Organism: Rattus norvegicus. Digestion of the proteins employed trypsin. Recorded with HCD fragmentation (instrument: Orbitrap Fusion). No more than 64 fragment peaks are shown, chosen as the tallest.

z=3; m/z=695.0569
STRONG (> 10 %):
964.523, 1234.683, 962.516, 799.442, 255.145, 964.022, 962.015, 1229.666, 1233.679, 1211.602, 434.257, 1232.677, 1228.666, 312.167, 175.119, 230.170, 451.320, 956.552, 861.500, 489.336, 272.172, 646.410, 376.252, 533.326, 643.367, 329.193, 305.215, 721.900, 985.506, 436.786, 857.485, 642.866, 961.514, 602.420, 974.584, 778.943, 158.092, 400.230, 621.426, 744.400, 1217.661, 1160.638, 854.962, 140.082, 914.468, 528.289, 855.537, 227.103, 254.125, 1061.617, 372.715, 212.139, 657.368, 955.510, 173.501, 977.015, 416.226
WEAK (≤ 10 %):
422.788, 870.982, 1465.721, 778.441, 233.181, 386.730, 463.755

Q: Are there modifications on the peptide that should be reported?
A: Yes; a TMTpro tag on the N-terminus.

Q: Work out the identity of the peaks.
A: 158.092 (y1-NH3), 175.119 (y1), 255.145 (y2-NH3), 272.172 (y2), 305.215 (tag ion), 376.252 (b1), 400.230 (y4), 436.786 (b6++), 489.336 (b2), 528.289 (y5), 602.420 (b3), 642.866 (b10++), 643.367 (b10++ isotope), 721.900 (b12++), 778.441 (b13++), 778.943 (b13++ isotope), 799.442 (y8), 855.537 (b6-NH3), 870.982 (b15++), 914.468 (y9), 985.506 (y10), 1211.602 (y12)

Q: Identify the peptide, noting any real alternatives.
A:
1) (tmtpro)-ALLGGRPEADSALQGAPR (99%)
Apparently also in the isolation window: (tmtpro)-EVLSGALSPGR [z=2] - 329.193 (y3), 416.226 (y4), 533.326 (b2), 646.410 (b3), 657.368 (y7), 744.400 (y8), 857.485 (y9), 861.500 (b6), 956.552 (y10), 974.584 (b7), 1061.617 (b8)